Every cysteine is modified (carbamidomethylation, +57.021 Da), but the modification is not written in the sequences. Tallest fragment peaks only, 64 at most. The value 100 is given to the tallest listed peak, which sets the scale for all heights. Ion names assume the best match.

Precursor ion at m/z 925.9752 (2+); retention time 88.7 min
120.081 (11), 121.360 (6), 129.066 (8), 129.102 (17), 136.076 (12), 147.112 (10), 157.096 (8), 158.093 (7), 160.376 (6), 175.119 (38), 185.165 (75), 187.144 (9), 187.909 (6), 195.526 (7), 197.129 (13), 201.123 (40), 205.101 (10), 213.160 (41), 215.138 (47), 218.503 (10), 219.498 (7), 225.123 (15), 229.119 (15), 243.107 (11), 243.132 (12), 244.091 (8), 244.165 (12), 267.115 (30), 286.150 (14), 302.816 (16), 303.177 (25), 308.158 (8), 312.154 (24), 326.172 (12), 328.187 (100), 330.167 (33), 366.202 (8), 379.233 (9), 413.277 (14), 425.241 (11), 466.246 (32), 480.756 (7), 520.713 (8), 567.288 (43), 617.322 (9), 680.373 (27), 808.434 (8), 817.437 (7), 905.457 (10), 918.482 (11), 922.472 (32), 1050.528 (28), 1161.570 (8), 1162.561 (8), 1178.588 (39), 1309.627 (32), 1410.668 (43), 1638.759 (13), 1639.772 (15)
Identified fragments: 136.076 is imm(Y) | 158.093 is y(1)-17 | 175.119 is y(1) | 185.165 is a(2) | 187.144 is int. IT-28 | 197.129 is int. IT-18 | 201.123 is int. DI-28 | 213.160 is b(2) | 215.138 is int. IT | 229.119 is int. DI | 243.107 is int. QN | 286.150 is y(2)-17 | 303.177 is y(2) | 312.154 is int. DIT-18 | 328.187 is b(3) | 330.167 is int. DIT | 466.246 is y(3) | 567.288 is y(4) | 680.373 is y(5) | 808.434 is y(6) | 905.457 is y(7)-17 | 922.472 is y(7) | 1050.528 is y(8) | 1161.570 is y(9)-17 | 1178.588 is y(9) | 1309.627 is y(10) | 1410.668 is y(11)
Likeliest peptide: LVDITMQQNQLTYQR - 99%
Mods: none; Formula: C79H131N23O26S; Calculated mass: 1849.9356 Da; Precursor mass error: +0.1 ppm; Intensity explained: 70%; Backbone bonds with an ion: 13 of 14; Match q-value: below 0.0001; Protein match: Arginine--tRNA ligase (argS, B4ETN5); Location: 231-245; Precursor neutral mass: 1849.936 Da; Residues whose order the peaks leave open: L1-V2

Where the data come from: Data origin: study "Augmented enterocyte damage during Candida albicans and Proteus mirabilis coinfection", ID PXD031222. The study covers Candida albicans and Proteus mirabilis HI4320. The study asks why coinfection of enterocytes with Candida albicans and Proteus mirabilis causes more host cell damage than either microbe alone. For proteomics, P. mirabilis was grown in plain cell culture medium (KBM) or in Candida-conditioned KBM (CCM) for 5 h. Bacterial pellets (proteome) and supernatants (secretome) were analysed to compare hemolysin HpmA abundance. Recorded for this sample: strain: HI4320; medium: KBM cell culture medium; treatment: none (unconditioned medium); time: 5 h. Proteolysis: trypsin. Instrument: Q Exactive HF.